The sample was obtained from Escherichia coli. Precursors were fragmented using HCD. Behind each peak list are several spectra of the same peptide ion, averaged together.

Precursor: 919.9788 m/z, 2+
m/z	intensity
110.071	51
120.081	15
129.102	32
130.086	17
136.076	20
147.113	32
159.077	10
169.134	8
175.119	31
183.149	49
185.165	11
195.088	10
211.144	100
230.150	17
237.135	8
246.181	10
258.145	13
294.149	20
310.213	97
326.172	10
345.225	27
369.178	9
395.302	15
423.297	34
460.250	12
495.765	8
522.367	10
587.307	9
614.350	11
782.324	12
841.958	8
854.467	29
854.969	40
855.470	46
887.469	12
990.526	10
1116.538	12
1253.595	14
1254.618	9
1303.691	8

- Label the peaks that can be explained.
  m/z 110.071: Imm-H
m/z 129.102: y1-H2O
m/z 130.086: y1-NH3
m/z 147.113: y1
m/z 183.149: a2
m/z 195.088: internal HG
m/z 211.144: b2
m/z 230.150: y2-CH4SO
m/z 237.135: internal VH
m/z 294.149: y2
m/z 310.213: b3
m/z 395.302: a4
m/z 423.297: b4
m/z 495.765: b10²⁺
m/z 522.367: b5
m/z 587.307: y5-CH4SO
m/z 990.526: b10
m/z 1116.538: y11-CH4SO
m/z 1253.595: y12-CH4SO
m/z 1254.618: y12-CH4SO iso1
m/z 1303.691: b13

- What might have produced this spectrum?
  PLVIVHGGGC[+57.0215]VVDELM[+15.9949]K
Posterior probability: 99%